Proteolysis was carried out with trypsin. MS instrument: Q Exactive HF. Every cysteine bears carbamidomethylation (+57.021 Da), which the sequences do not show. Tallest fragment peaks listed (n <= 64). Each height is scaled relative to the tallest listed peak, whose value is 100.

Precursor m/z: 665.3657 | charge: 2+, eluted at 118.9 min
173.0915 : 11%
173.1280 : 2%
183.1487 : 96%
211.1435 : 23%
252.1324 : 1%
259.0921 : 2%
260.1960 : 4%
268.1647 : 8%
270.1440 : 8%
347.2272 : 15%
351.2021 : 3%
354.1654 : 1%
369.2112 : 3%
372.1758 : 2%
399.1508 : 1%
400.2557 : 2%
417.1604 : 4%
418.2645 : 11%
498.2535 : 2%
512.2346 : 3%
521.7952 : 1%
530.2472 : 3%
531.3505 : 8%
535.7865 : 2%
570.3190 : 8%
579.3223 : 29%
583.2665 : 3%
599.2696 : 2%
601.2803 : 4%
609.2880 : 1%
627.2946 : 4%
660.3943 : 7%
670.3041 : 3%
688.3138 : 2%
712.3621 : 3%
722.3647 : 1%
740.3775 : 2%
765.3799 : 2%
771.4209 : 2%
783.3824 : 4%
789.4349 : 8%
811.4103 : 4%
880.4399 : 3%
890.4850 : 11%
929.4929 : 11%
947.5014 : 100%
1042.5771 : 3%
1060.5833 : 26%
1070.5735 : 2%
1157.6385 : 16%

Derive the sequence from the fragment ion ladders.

The precursor sits at m/z 665.3657 with charge 2+, so the neutral mass is 1328.717 Da.

y ladder (C-terminus first), start = water + proton (19.018):
y2 260.1960: +241.1782 = possibly K + L/I
y3 347.2272: +87.0312 = S
y4 418.2645: +71.0373 = A
y5 531.3505: +113.0860 = L/I
y6 660.3943: +129.0438 = E
y7 789.4349: +129.0406 = E
y8 890.4850: +101.0501 = T
y9 947.5014: +57.0164 = G
y10 1060.5833: +113.0819 = L/I
y11 1157.6385: +97.0552 = P
Mass difference, last y ion to MH+: 172.09 = possibly A + T

b ions, from the N-terminus, starting at a proton (1.007):
b2 173.0915: +172.0842 = possibly A + T
b3 270.1440: +97.0525 = P

The steps fix [172.0842 Da]PLGTEELAS[241.1782 Da], where a mass stands for residues that they leave open. Any L could be I.

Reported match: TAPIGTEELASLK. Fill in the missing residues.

172.0842: TA, 172.085 by calculation
241.1782: LK, 241.179 by calculation
Peptide mass: 1328.719 Da (calculated).

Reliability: very high, 99%
Peaks accounted for: 173.0915 (b2) | 183.1487 (internal PI-28) | 211.1435 (internal PI) | 252.1324 (b3-18) | 259.0921 (internal EE) | 260.1960 (y2) | 268.1647 (internal PIG) | 270.1440 (b3) | 347.2272 (y3) | 354.1654 (internal EEL-18) | 369.2112 (internal PIGT) | 372.1758 (internal EEL) | 400.2557 (y4-18) | 417.1604 (internal GTEE) | 418.2645 (y4) | 498.2535 (internal PIGTE) | 521.7952 (y10-18(2+)) | 531.3505 (y5) | 570.3190 (y11-18(2+)) | 579.3223 (y11(2+)) | 627.2946 (internal PIGTEE) | 660.3943 (y6) | 771.4209 (y7-18) | 789.4349 (y7) | 890.4850 (y8) | 929.4929 (y9-18) | 947.5014 (y9) | 1042.5771 (y10-18) | 1060.5833 (y10) | 1157.6385 (y11)